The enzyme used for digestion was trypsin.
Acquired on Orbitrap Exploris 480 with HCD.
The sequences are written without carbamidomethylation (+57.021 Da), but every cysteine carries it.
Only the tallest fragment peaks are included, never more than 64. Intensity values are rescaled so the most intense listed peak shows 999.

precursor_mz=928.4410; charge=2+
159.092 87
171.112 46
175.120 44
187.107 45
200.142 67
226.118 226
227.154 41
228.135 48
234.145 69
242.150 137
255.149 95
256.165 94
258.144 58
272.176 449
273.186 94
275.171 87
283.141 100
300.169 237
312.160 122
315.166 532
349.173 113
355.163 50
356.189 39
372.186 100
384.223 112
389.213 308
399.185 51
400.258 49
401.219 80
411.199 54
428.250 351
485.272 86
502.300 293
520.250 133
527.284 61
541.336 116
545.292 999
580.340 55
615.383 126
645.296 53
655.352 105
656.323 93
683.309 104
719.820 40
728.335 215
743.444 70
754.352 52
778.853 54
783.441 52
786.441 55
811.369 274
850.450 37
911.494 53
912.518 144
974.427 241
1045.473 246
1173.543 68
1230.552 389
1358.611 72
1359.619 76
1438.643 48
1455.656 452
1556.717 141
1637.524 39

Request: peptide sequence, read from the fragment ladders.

The 2+ precursor ion, m/z 928.4410, has neutral mass 1854.867 Da.

y ladder, read from the C-terminal end, beginning with water plus a proton (19.018):
y1 175.120: +156.102 = R
y ion 520.250: +345.130 = an open gap
y ion 683.309: +163.059 = Y
y ion 754.352: +71.043 = A
y ion 811.369: +57.017 = G
y ion 974.427: +163.058 = Y
y ion 1045.473: +71.046 = A
y ion 1173.543: +128.070 = Q
y ion 1230.552: +57.009 = G
y ion 1358.611: +128.059 = Q
y ion 1455.656: +97.045 = P
y ion 1556.717: +101.061 = T
Remaining mass between the last y ion and MH+: 299.16 = a mass that would fit L/I + W

From the N-terminus, the b series, with one proton (1.007) as its origin:
b2 300.169: +299.162 = a mass that would fit L/I + W
b3 401.219: +101.050 = T

What the steps support is {299.162}TPQGQAYGAY{345.130}R; they leave the rest open.

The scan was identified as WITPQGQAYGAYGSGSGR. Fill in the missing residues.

The gap of 299.162 is WI, calculated 299.163.
The gap of 345.130 is GSGSG, calculated 345.128.
Peptide mass: 1854.865 Da (calculated).

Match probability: 0.99
Peak labels: [(159.09, "immonium W"), (175.12, "y1"), (272.18, "a2"), (283.14, "int PQG"), (300.17, "b2"), (401.22, "b3"), (411.20, "int PQGQ"), (520.25, "y6"), (645.30, "int PQGQAY"), (683.31, "y7"), (719.82, "y15-NH3^2+"), (728.34, "y15^2+"), (754.35, "y8"), (778.85, "y16^2+"), (811.37, "y9"), (974.43, "y10"), (1045.47, "y11"), (1173.54, "y12"), (1230.55, "y13"), (1358.61, "y14"), (1359.62, "y14 isotope"), (1438.64, "y15-NH3"), (1455.66, "y15"), (1556.72, "y16")]